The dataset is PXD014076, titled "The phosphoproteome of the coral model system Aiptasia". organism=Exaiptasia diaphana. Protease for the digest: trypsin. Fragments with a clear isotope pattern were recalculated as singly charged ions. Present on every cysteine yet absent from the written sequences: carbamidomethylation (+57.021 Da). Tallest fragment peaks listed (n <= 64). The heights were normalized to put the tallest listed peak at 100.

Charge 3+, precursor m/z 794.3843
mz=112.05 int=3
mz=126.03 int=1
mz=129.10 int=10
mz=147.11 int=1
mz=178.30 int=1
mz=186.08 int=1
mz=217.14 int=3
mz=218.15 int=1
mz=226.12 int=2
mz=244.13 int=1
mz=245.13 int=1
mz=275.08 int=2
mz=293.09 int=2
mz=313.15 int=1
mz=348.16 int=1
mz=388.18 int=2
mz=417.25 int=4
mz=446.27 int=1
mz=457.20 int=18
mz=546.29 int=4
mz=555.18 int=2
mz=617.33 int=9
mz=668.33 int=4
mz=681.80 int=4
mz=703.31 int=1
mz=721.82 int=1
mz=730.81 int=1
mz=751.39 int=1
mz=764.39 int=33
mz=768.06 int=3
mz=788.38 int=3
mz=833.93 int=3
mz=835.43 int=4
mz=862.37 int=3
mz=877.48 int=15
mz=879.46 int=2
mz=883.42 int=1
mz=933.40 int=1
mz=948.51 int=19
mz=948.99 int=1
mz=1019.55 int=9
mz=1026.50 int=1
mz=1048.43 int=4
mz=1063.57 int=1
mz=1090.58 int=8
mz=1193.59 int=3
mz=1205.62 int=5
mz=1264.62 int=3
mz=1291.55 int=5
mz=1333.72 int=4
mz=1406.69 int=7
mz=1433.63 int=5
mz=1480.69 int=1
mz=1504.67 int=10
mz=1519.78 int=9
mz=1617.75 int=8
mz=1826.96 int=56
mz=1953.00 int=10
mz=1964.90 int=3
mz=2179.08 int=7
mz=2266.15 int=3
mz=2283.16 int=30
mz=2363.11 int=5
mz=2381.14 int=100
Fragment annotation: y1 +K = 147.11, y2 +A = 218.15, y4 +AQ = 417.25, y5 +E = 546.29, y6 +A = 617.33, y7 +F = 764.39, y8 +L = 877.48, y9 +A = 948.51, y10 +A = 1019.55, y11 +A = 1090.58, y12 +D = 1205.62, y13 +K = 1333.72, y15 +AD = 1519.78, y18 +PPI = 1826.96, y21 +KGS(ph) = 2179.08, b4 = 388.18, b5 +S(ph) = 555.18, b8 +PPI = 862.37, b9 +A = 933.40, b10 +D = 1048.43, b12 +KD = 1291.55, b13^2 +A = 681.80, b14 +A = 1433.63, b15 +A = 1504.67, b16 +L = 1617.75, b19 +FAE = 1964.90, y1-H2O = 129.10, y15-H2O^2 = 751.39, y20-H3PO4 = 1953.00, b3-H2O = 313.15, b5-H3PO4 = 457.20, b9-H3PO4 = 835.43, b12-H3PO4 = 1193.59, b13-H3PO4 = 1264.62, b14-H3PO4^2 = 668.33, b15-H3PO4 = 1406.69, b17-H3PO4^2 = 833.93, parent-H2O^3 = 788.38, parent = 2381.14, DK internal = 244.13, FAE internal = 348.16
Matches:
  SDKGS(ph)PPIADKDAAALFAEAQAK: confident
PTMs: phosphorylation on S5
Elemental formula: C100H162N27O38P
Monoisotopic mass: 2380.1312 Da
Error: -0.0 ppm
Share of listed intensity explained: 85%
Backbone bonds with an ion: 17 of 22
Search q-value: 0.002
Taxon: Exaiptasia diaphana
Residues whose order the peaks leave open: S1-D2, K3-G4, P6-I8, A20-Q21